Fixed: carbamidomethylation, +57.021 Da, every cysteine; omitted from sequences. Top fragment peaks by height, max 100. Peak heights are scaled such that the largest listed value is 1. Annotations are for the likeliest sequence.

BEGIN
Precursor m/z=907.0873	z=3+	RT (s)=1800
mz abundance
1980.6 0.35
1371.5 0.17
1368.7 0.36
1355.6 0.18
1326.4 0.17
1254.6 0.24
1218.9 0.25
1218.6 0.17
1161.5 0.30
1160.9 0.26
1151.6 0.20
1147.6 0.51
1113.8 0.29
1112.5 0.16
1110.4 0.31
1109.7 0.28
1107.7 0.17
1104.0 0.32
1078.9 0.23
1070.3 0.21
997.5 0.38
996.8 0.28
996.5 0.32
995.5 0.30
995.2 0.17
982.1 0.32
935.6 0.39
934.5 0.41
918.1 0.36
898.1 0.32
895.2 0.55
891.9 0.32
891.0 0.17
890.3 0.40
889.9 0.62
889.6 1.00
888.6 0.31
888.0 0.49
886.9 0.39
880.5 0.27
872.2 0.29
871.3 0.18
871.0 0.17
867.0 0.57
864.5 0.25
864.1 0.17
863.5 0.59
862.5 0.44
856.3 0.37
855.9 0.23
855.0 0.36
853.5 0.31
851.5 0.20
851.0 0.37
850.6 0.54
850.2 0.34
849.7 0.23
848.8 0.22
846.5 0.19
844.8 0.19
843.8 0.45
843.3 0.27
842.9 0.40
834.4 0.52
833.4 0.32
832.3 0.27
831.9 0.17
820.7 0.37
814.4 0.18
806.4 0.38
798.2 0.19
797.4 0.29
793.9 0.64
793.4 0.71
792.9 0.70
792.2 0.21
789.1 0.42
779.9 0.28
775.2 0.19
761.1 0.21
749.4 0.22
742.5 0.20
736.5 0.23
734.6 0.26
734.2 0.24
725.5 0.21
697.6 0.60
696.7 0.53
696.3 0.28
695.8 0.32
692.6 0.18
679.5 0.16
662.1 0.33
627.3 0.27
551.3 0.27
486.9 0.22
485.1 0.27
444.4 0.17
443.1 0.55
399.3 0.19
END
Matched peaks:
995.5  y10
627.3  y13++ +GSI
898.1  y18++
1160.9  y23++
888.0  y26+++ +NLN
399.3  b4
734.2  b14++
806.4  b16++ +GS
862.5  b17++ +I
934.5  b19++ +GS
1151.6  y23-H2O++
Proposed sequence: GNLNPKDGQQNANDGSIGSPMQSSSSK isolated at M+1
Match confidence: about even, 50%
Competing matches: none of these [about even, 50%]
Precursor neutral mass: 2718.240 Da (M+1 peak)

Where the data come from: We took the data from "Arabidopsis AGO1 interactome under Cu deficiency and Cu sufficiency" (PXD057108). The sample comes from Arabidopsis thaliana. Recorded for this sample: strain: Col-0; material: seedlings; time: 12 days growth; extract: Strep-Tactin affinity purification of TST-AGO1 complexes. Enzyme used for proteolysis: trypsin. Recorded with CID fragmentation (instrument: Orbitrap Fusion). Low-resolution MS/MS; allow 0.5 m/z on fragment masses.